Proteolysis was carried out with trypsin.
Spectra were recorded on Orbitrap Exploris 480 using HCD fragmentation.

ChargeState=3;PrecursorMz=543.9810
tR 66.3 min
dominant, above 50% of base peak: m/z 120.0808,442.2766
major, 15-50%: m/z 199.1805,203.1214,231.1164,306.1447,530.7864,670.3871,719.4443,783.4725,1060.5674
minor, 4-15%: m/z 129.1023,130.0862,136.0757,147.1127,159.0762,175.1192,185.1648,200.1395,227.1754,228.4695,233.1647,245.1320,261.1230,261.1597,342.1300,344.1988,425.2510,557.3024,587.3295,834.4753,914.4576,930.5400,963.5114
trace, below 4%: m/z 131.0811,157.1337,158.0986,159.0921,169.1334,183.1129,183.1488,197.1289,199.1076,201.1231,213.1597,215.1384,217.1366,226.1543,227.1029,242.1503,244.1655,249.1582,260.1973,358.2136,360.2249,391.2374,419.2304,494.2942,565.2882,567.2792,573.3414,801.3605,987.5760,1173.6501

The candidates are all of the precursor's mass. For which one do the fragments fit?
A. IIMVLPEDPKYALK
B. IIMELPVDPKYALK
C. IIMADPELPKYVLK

Answer: A

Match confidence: firm, 99%
Peak labels:
ion	m/z
a2	199.1805
y9²⁺	530.7864
y9	1060.5674
y6	719.4443
imm. Y	136.0757
b2	227.1754
y1-H2O	129.1023
y10²⁺	587.3295
y1	147.1127
internal PED	342.1300
internal IMV	344.1988
y1-NH3	130.0862
y8	963.5114
y7	834.4753
internal PKYAL	573.3414
y6²⁺	360.2249
y10	1173.6501
b3	358.2136
y4	494.2942
y2	260.1973
internal PEDPK	567.2792